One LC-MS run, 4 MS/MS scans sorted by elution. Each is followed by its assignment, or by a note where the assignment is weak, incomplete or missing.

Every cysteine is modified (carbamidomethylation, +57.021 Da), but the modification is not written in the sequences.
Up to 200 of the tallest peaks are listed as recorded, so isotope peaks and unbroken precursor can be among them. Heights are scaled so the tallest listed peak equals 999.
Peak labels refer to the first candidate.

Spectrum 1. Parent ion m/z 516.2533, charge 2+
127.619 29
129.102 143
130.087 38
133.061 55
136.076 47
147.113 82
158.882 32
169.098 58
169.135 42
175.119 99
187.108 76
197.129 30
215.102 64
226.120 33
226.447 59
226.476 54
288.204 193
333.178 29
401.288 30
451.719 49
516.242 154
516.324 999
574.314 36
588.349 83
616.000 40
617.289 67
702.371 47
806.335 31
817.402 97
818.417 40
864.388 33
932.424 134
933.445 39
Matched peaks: 129.10 -> y1-H2O; 130.09 -> y1-NH3; 147.11 -> y1; 187.11 -> a2; 215.10 -> b2; 333.18 -> y3; 574.31 -> y5; 702.37 -> y7; 817.40 -> y8; 932.42 -> y9
Shortlist:
#1 VDDGAQLDAK 95%
Precursor mass error: -1.0 ppm; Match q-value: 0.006; Neutral mass: 1030.492 Da

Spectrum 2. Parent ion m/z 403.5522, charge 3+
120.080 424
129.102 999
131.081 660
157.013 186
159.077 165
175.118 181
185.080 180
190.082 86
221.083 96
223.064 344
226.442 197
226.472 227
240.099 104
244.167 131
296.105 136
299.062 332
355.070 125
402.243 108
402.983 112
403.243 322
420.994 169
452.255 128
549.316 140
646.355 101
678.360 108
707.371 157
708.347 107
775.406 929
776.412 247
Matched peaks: 120.08 -> Imm-F; 131.08 -> a2; 159.08 -> b2; 175.12 -> y1; 452.26 -> y7²⁺; 549.32 -> y4; 678.36 -> y5; 775.41 -> y6; 776.41 -> y6 iso1
Shortlist:
#1 SAFKPEFINR 98%
Precursor mass error: -0.2 ppm; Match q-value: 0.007; Neutral mass: 1207.635 Da

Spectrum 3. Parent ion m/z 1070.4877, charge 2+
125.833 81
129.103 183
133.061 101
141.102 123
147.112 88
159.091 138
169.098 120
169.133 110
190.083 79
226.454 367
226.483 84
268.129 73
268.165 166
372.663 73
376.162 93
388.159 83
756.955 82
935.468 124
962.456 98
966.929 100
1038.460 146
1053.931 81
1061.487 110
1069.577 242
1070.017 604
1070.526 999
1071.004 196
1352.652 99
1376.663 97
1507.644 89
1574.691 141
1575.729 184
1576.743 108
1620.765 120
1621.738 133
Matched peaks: none
Shortlist: none found
Neutral mass: 2138.961 Da

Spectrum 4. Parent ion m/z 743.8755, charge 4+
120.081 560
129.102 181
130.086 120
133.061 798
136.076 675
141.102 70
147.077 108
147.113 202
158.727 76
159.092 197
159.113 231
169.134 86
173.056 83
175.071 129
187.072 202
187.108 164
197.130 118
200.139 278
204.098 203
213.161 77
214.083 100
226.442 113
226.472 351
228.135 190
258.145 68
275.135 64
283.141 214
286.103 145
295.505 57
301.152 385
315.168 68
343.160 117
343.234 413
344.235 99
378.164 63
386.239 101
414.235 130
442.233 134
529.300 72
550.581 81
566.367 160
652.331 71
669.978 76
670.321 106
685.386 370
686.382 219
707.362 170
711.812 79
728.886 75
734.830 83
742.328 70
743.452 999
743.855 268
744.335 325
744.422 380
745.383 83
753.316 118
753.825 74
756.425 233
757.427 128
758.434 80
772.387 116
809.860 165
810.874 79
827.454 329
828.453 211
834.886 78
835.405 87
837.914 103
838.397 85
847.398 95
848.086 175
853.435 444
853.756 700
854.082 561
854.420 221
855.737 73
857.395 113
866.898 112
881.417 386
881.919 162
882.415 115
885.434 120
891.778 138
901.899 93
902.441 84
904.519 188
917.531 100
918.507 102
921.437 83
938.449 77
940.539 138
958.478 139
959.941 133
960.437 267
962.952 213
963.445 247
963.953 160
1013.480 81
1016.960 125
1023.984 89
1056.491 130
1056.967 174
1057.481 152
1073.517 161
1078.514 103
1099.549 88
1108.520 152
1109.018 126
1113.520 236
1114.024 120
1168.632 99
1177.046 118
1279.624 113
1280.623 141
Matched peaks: none
Shortlist: not identified
Neutral mass: 2971.473 Da

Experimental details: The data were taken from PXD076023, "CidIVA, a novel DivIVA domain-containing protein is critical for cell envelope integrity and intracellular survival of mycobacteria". The study examines the function of DivIVA-domain proteins of Mycobacterium smegmatis, here the interaction partners of Msm5083 in lipid biogenesis. Anti-FLAG immunoprecipitates from a strain expressing 3XFLAG-tagged Msm5083 and from a control strain carrying the empty 3XFLAG vector, both grown 12 h, were compared in four biological replicates each. Digestion enzyme: trypsin. The peptide ions were fragmented by HCD; the mass spectrometer was orbitrap.